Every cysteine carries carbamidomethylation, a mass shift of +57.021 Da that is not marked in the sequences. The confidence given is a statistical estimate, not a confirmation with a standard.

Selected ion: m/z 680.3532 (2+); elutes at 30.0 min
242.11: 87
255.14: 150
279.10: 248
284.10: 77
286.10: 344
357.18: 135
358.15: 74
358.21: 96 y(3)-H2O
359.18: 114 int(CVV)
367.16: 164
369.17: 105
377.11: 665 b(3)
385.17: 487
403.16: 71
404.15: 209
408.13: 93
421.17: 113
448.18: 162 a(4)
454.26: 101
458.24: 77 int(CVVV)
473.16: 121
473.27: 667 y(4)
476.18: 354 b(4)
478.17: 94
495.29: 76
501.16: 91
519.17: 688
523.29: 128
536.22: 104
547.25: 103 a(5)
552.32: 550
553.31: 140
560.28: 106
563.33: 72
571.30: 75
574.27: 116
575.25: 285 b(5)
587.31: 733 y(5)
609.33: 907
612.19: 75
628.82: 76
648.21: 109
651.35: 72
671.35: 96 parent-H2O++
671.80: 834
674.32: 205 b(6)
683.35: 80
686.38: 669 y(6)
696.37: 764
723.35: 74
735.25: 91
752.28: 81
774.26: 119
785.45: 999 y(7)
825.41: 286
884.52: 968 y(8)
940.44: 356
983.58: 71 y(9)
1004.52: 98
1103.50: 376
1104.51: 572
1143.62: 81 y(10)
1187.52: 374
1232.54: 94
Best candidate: TDCVVVVNPQTK
Est. probability: 99%
Modified residues: only the fixed ones
Formula: C57H98N16O20S
Calculated mass: 1358.6864 Da
Bonds covered: 7 of 11
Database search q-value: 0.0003
Taxon: Homo sapiens
Stretches of unproven order: T1-D2, P9-K12

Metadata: The sample comes from Homo sapiens. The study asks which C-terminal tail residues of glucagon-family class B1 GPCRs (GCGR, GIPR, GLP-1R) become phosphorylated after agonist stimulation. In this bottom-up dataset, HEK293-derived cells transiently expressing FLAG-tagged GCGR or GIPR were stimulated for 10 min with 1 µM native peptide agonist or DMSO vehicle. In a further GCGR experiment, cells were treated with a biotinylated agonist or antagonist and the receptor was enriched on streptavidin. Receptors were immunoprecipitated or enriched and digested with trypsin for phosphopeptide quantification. Sample details: strain: FreeStyle 293-F; material: cells; treatment: vehicle (DMSO); time: 10 min. Proteolysis: trypsin.